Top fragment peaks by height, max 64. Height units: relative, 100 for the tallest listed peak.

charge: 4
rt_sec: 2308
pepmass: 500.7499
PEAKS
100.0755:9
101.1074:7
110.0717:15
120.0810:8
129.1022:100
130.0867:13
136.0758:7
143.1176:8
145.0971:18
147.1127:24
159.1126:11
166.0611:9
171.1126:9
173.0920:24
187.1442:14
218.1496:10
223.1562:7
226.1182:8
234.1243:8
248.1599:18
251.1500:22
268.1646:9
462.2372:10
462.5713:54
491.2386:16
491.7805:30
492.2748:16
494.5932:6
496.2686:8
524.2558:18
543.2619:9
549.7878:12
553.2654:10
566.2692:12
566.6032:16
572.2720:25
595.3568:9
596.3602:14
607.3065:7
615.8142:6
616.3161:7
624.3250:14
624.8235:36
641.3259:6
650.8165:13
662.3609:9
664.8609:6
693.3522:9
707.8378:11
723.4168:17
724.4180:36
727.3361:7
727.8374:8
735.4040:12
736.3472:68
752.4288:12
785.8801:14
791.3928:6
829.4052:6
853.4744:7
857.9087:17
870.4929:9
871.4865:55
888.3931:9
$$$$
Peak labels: 101.11 (imm. K), 110.07 (imm. H), 145.10 (a2), 173.09 (b2), 268.16 (b3-H2O), 491.24 (y15+++), 524.26 (y16+++), 549.79 (y11++), 553.27 (y17+++), 566.60 (b18+++), 572.27 (y18+++), 607.31 (y12++), 650.82 (y13++), 662.36 (y7), 707.84 (y14++), 727.34 (y15-H2O++), 727.84 (y15-NH3++), 736.35 (y15++), 785.88 (y16++), 791.39 (y8), 829.41 (y17++), 857.91 (y18++)
Peptide: ATIGSVGNSDHGLESSGKAGR
Reliability: firm, 99%
Close rivals: none
Formula: C80H134N28O32
Calculated mass: 1998.9719 Da
Explained intensity: 33%
Bond coverage: 12 of 20
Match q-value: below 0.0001
Order not shown by the fragments: A1-T2, H11-L13, S15-K18, A19-R21

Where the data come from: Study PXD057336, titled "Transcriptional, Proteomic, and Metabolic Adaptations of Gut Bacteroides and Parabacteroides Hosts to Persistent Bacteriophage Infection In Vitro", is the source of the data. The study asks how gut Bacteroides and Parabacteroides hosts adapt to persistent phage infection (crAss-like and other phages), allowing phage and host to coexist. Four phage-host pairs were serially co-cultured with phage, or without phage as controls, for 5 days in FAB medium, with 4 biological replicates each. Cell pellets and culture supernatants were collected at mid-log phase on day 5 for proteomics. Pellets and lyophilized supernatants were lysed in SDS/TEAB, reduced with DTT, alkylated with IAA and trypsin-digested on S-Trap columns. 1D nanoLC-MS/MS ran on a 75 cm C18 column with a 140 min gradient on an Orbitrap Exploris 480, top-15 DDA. Cleavage enzyme: trypsin. Spectra were acquired by HCD fragmentation; the instrument was Orbitrap Exploris 480.